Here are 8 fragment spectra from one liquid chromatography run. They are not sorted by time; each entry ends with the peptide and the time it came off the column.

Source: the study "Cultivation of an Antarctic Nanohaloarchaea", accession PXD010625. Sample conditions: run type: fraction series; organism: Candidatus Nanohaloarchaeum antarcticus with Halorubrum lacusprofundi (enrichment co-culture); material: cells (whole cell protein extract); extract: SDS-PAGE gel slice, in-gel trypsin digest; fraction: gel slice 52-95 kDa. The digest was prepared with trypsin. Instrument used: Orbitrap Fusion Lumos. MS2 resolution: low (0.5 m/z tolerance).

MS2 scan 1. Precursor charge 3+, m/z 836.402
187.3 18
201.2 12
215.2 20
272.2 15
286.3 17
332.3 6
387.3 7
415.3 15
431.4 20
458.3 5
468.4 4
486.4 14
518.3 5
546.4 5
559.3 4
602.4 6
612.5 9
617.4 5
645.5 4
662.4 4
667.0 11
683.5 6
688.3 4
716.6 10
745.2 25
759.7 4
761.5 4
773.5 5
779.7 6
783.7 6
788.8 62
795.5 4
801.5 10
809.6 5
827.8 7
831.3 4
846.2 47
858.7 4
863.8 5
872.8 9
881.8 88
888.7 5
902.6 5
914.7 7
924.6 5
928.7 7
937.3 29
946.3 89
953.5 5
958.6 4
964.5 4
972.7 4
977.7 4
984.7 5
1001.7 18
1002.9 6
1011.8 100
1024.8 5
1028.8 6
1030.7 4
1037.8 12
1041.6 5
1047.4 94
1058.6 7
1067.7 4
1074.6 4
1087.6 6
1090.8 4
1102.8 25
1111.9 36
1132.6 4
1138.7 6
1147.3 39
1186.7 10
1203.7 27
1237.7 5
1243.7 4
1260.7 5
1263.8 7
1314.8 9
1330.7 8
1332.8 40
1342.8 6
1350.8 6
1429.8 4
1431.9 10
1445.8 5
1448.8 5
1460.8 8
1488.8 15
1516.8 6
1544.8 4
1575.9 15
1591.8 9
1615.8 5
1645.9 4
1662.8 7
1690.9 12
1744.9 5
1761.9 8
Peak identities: 1011.8 [y20^2], 1047.4 [y21^2], 946.3 [y19^2], 881.8 [y18^2], 788.8 [y16^2], 846.2 [y17^2], 1332.8 [y13], 1147.3 [y23^2], 1111.9 [y22^2], 937.3 [y19-H2O^2], 1203.7 [y12], 1102.8 [y11], 745.2 [y15^2], 215.2 [b2], 431.4 [y5], 1001.7 [y10], 187.3 [a2], 286.3 [b3], 1488.8 [y15], 415.3 [b4], 1575.9 [y16], 486.4 [b5], 1690.9 [y17], 667.0 [y13^2], 801.5 [y8], 1186.7 [y12-NH3], 1431.9 [y14], 716.6 [y14^2], 1314.8 [y13-H2O], 1761.9 [y18], 387.3 [a4], 914.7 [y9], 1002.9 [y10 M+1], 602.4 [y12^2], 617.4 [b6], 546.4 [y6], 984.7 [y10-NH3], 645.5 [y7], 468.4 [b5-H2O], 1067.7 [b21^2]
ID: DVAEAMEADSGVETTSLRVDGGAVK
Confidence in the match: 0.99
Recorded at 32.1 min

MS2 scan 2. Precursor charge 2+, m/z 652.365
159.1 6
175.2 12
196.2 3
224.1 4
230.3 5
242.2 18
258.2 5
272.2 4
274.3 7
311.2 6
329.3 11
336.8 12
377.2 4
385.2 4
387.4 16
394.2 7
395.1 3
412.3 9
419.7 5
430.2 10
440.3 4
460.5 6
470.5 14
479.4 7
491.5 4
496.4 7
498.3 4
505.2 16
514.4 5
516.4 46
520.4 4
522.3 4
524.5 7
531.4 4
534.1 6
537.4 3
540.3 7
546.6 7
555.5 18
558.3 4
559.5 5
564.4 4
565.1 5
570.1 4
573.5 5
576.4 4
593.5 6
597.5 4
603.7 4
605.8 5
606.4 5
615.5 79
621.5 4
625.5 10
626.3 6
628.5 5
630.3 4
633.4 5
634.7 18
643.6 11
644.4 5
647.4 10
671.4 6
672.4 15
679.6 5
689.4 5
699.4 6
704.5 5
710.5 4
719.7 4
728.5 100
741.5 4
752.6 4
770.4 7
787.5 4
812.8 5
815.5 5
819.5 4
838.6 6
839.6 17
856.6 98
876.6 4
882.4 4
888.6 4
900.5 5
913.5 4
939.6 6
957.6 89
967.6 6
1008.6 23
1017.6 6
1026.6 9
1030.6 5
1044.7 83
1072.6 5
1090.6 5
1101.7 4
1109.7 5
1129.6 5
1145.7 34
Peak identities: 728.5 [y6], 856.6 [y7], 957.6 [y8], 1044.7 [y9], 615.5 [y5], 516.4 [y4], 1145.7 [y10], 242.2 [b3-H2O], 839.6 [y7-NH3], 387.4 [y3], 672.4 [b7-NH3], 470.5 [y8-H2O^2], 175.2 [y1], 643.6 [prec-H2O^2], 329.3 [b4-H2O], 430.2 [b5-H2O], 1026.6 [y9-H2O], 274.3 [y2], 770.4 [b8-H2O], 159.1 [b2], 939.6 [y8-H2O], 671.4 [b7-H2O], 838.6 [y7-H2O], 900.5 [b9-NH3], 1129.6 [b11], 689.4 [b7], 1030.6 [b10], 558.3 [b6-H2O], 498.3 [y4-H2O], 1101.7 [a11], 710.5 [y6-H2O], 576.4 [b6]
ID: GTTSTQLVELVR
Confidence in the match: 0.99
Recorded at 32.5 min

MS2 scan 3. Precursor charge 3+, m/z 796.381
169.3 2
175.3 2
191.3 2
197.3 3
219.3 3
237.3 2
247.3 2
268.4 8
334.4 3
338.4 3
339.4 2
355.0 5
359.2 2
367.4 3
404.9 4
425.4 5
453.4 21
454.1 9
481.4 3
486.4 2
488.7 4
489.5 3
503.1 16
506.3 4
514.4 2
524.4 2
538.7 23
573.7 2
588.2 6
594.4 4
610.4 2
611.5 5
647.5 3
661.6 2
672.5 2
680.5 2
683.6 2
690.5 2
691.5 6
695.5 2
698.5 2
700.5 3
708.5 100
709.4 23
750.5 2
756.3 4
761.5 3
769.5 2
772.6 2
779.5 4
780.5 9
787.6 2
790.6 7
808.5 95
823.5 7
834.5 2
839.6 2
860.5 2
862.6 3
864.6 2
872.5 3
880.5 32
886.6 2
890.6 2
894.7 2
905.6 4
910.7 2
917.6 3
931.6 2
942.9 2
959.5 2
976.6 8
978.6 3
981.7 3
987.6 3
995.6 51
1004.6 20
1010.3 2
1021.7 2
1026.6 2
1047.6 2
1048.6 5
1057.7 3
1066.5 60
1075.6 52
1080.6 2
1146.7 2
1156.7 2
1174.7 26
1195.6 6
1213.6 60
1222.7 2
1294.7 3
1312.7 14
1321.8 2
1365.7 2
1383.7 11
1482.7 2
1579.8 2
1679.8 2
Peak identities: 708.5 [y5], 808.5 [b7], 1213.6 [y10], 1066.5 [y9], 1075.6 [b10], 995.6 [y8], 880.5 [y7], 1174.7 [b11], 538.7 [b10^2], 453.4 [b8^2], 1004.6 [b9], 503.1 [b9^2], 1312.7 [y11], 1383.7 [y12], 780.5 [a7], 976.6 [a9], 823.5 [y6], 588.2 [b11^2], 1195.6 [y10-H2O], 425.4 [y3], 1048.6 [y9-H2O], 905.6 [b8], 404.9 [b7^2], 862.6 [y7-H2O], 978.6 [y8-NH3], 338.4 [y2], 481.4 [b4], 1294.7 [y11-H2O], 1057.7 [b10-H2O], 1321.8 [b12], 1679.8 [b16], 175.3 [y1], 1482.7 [y13], 1579.8 [y14]
ID: VHDELDVPVAVFADGDPWSYR
Confidence in the match: 0.99
Recorded at 39.2 min

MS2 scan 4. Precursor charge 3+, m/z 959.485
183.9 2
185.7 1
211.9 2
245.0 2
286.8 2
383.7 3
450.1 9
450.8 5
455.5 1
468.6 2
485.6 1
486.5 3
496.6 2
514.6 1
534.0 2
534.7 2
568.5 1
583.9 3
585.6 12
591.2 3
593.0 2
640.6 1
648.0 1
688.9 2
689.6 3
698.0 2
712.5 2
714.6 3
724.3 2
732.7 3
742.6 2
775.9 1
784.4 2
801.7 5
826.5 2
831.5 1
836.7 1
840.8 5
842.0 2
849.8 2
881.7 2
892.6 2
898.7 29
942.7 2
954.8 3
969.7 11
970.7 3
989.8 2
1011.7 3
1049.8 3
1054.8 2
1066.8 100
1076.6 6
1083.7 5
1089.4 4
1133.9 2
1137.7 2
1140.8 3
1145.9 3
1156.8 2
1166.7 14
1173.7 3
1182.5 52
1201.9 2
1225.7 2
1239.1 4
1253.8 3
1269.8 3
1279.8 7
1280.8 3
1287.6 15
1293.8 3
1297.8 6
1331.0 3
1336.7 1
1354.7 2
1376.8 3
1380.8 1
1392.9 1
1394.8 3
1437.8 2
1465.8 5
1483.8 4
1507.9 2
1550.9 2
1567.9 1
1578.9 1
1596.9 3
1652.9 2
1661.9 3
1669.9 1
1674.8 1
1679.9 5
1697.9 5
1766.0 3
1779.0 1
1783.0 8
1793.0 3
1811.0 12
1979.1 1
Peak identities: 1066.8 [y10], 1182.5 [y21^2], 898.7 [y8], 1287.6 [y23^2], 585.6 [y5], 1811.0 [b16], 969.7 [y9], 450.1 [y8^2], 1076.6 [y19^2], 1465.8 [b13-H2O], 840.8 [b15-H2O^2], 1697.9 [b15], 801.7 [y7], 1239.1 [y22^2], 1483.8 [b13], 970.7 [y9 M+1], 1331.0 [y24^2], 714.6 [y6], 954.8 [b17^2], 1049.8 [y10-NH3], 1011.7 [y18^2], 1596.9 [b14], 486.5 [a5], 742.6 [b13^2], 1133.9 [y20^2], 1354.7 [b12], 496.6 [b5-H2O], 1225.7 [b11], 534.0 [y10^2]
ID: ESSPLPDELTREELTLPAPSEPEIAR
Confidence in the match: 0.99
Recorded at 35.8 min

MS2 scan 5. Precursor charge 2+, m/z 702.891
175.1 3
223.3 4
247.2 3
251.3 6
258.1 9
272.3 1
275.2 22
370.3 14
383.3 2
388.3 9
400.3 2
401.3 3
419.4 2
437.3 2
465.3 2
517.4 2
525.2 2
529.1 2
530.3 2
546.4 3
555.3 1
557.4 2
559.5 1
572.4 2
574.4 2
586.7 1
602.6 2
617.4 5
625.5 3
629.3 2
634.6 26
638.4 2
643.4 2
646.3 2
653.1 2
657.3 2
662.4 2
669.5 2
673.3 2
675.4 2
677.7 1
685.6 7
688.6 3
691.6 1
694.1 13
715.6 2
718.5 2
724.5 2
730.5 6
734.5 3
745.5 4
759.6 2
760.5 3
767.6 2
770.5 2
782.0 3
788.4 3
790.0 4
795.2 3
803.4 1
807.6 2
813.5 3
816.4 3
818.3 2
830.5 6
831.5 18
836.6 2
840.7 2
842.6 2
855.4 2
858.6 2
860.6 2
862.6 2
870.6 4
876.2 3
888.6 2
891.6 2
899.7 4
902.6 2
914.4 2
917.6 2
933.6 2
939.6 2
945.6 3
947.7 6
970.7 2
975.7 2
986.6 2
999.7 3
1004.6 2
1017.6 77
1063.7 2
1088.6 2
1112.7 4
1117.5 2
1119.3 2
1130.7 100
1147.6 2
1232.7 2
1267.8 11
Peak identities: 1130.7 [y9], 1017.6 [y8], 634.6 [y10^2], 275.2 [b2], 831.5 [y7], 370.3 [b3-H2O], 694.1 [prec-H2O^2], 1267.8 [y10], 388.3 [b3], 258.1 [b2-NH3], 730.5 [y6], 617.4 [y5], 1112.7 [y9-H2O], 760.5 [a6], 999.7 [y8-H2O], 247.2 [a2], 175.1 [y1], 788.4 [b6], 401.3 [y3], 546.4 [a4], 813.5 [y7-H2O], 1004.6 [b8], 574.4 [b4], 675.4 [b5], 986.6 [b8-H2O], 657.3 [b5-H2O], 383.3 [y3-H2O]
ID: HHIWTISEIIR
Confidence in the match: 0.99
Recorded at 33.1 min

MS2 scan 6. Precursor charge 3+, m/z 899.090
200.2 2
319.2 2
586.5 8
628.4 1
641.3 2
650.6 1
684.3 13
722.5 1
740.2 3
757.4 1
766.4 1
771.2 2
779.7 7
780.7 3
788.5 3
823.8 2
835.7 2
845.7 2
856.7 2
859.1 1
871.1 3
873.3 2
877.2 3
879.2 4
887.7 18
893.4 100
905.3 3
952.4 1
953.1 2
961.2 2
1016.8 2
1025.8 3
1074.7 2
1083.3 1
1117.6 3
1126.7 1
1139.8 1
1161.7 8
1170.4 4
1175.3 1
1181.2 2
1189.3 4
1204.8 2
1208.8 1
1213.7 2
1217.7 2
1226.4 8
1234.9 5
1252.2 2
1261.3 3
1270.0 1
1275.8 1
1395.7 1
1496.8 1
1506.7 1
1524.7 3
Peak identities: 893.4 [prec-H2O^3], 887.7 [y9], 684.3 [y18^3], 586.5 [y11^2], 779.7 [y14^2], 1234.9 [y22^2], 1189.3 [b21^2], 1170.4 [y21^2], 905.3 [b15^2], 1117.6 [y20-H2O^2], 788.5 [y8], 1524.7 [b13], 1261.3 [b23^2], 1217.7 [b22^2], 1016.8 [y18-H2O^2], 961.2 [y17^2], 856.7 [y23^3], 823.8 [y22^3], 1395.7 [b12]
ID: QVESSDEYAETREQRVPTAAEGSR
Confidence in the match: 0.99
Recorded at 23.8 min

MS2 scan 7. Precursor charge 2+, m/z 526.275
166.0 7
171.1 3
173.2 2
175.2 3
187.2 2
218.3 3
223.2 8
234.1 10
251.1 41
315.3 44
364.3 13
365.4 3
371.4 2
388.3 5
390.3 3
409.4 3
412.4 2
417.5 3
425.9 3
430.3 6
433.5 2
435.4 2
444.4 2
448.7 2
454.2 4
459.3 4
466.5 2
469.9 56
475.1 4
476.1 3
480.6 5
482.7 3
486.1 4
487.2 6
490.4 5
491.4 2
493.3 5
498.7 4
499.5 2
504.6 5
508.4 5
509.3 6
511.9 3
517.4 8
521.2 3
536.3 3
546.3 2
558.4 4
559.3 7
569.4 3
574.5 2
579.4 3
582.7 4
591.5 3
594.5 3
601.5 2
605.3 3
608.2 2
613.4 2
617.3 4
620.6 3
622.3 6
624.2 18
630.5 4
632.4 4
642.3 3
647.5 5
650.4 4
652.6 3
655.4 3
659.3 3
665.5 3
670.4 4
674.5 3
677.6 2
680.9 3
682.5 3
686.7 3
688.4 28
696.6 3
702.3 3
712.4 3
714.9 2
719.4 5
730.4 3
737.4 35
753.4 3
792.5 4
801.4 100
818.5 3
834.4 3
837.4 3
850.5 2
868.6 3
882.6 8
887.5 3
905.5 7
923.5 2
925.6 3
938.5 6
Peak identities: 801.4 [y7], 469.9 [y8^2], 315.3 [y3], 251.1 [b2], 737.4 [b6], 688.4 [y6], 364.3 [b3], 234.1 [b2-NH3], 517.4 [prec-H2O^2], 223.2 [a2], 905.5 [b8], 559.3 [y5], 622.3 [b5], 938.5 [y8], 430.3 [y4], 493.3 [b4], 218.3 [y2], 834.4 [b7], 365.4 [b3 M+1]
ID: LHIEEDPAK
Confidence in the match: 0.99
Recorded at 23.5 min

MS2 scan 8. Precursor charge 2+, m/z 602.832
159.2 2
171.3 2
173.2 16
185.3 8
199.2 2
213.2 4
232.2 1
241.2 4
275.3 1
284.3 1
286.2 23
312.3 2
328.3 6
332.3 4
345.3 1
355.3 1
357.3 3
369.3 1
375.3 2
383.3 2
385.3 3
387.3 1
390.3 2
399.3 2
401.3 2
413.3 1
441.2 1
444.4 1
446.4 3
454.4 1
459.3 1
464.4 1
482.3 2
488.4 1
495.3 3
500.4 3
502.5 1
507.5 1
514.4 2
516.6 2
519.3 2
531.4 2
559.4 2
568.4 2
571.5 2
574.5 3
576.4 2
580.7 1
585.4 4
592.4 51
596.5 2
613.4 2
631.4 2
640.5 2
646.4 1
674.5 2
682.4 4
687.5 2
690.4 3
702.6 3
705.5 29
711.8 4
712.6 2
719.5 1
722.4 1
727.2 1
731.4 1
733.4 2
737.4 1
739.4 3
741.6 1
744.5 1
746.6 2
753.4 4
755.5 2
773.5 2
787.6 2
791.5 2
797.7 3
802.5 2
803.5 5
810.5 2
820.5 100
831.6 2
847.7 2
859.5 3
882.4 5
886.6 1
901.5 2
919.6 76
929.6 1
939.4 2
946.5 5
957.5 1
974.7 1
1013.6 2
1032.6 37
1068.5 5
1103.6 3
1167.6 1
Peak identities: 820.5 [y8], 919.6 [y9], 592.4 [y6], 1032.6 [y10], 705.5 [y7], 286.2 [b3], 173.2 [b2], 803.5 [y8-NH3], 332.3 [y4], 585.4 [a6], 682.4 [a7], 500.4 [b5], 385.3 [b4], 574.5 [y6-H2O], 357.3 [a4], 495.3 [y5], 1103.6 [y11]
ID: TALVDLPYGGAK
Confidence in the match: 0.99
Recorded at 32.2 min